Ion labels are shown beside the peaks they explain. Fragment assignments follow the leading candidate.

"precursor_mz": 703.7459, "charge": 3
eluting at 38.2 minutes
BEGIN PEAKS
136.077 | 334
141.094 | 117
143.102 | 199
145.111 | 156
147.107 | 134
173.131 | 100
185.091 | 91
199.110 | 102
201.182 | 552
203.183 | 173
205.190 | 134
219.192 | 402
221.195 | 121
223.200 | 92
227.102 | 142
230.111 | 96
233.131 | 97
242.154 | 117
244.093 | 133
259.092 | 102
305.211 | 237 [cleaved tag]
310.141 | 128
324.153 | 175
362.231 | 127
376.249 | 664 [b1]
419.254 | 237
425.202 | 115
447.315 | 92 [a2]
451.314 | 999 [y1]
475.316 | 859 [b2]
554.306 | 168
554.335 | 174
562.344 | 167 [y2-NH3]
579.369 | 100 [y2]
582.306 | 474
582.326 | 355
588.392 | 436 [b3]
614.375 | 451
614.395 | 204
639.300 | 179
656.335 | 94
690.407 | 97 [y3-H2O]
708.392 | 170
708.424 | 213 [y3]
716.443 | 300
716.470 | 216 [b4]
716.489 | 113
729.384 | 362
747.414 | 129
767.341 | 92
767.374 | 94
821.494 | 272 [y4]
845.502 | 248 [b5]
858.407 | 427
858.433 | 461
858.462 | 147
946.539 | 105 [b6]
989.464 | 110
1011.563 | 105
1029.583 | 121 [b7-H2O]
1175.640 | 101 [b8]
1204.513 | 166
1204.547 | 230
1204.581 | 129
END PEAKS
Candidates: {"[+304.2054]-AVLQETTQLIEQK[+304.2054]": "confident, 99%"}
Modifications: an iTRAQ 8-plex tag on the N-terminus and an iTRAQ 8-plex tag on K13
Elemental formula: C79[13C]14H161N23[15N]2O29
Mass error: -6.8 ppm
Intensity explained: 35%
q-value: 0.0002
Measured neutral mass: 2108.216 Da

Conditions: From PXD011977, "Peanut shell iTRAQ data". The sample was prepared from Arachis hypogaea. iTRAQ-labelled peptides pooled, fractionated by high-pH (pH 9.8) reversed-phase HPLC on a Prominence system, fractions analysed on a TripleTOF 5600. Conditions of this sample: run type: fraction series; material: shell; extract: high-pH reversed-phase peptide fraction; itraq channels: mixed treatment conditions. The digesting enzyme was trypsin. Analysis was carried out on TripleTOF 5600.